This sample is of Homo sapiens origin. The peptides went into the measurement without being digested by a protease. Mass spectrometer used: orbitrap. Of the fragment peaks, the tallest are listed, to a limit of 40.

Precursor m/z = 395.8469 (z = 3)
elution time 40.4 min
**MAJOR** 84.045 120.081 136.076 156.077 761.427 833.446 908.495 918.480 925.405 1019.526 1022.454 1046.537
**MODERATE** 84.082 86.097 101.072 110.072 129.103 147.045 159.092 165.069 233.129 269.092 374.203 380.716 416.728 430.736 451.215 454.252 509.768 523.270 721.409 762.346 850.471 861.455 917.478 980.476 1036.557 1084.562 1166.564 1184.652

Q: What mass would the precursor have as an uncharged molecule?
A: 1184.519 Da [(m/z − 1.00728) × 3].

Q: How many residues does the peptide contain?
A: Peptide length = 9 residues.

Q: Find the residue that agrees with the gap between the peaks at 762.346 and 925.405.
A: For a gap of 163.059, the match is tyrosine (Y), with residue mass 163.063.

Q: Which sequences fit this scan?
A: YPYDKSFEH
Confidence: almost certain

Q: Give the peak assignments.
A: 136.076 immonium Y; 84.045 immonium E-H2O; 156.077 y1; 120.081 immonium F; 925.405 y7; 1022.454 y8; 84.082 immonium K-NH3; 110.072 immonium H; 233.129 a2; 762.346 y6; 451.215 b7^2